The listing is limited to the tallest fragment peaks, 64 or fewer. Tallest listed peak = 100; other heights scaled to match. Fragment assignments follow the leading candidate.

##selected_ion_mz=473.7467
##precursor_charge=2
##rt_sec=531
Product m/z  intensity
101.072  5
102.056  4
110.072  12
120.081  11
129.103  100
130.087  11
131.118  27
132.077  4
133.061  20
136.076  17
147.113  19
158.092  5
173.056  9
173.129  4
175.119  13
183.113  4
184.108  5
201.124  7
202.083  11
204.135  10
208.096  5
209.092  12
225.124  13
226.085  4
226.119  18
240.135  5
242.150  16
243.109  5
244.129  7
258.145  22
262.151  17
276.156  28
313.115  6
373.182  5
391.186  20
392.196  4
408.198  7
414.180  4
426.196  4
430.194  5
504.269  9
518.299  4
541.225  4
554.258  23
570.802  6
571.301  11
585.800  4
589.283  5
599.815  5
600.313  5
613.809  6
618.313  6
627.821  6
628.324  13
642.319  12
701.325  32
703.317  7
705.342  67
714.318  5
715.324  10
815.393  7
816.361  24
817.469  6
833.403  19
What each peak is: y1 +K (147.113), y2 +E (276.156), y3 +D (391.186), y4 +L (504.269), y5 +N (618.313), y6 +S (705.342), y7 +Q (833.403), b2 +IQ (242.150), y1-H2O (129.103), y1-NH3 (130.087), y2-H2O (258.145), y7-H2O (815.393), y7-H2O(2+) (408.198), b2-NH3 (225.124), b4-NH3 (426.196), internal SNLD (430.194), imm(Q) (101.072), imm(E) (102.056)
Call: IQSNLDEK
ID confidence: almost certain
Chemical formula: C39H67N11O16
Theoretical neutral mass: 945.4767 Da
Precursor error: +2.2 ppm
Cleavages seen: 7 of 7
Source protein: GTP-binding protein, putative (PF3D7_1462300, Q8IKL1)
Residues: 1108-1115
Taxon: Plasmodium falciparum

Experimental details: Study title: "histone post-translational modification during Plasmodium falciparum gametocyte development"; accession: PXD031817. The biological material was derived from Plasmodium falciparum 3D7. The sample: strain: 3D7; material: gametocytes; extract: acid-extracted histones, in-gel digest. Digestion was done with trypsin. Mass spectrometer: Q Exactive Plus.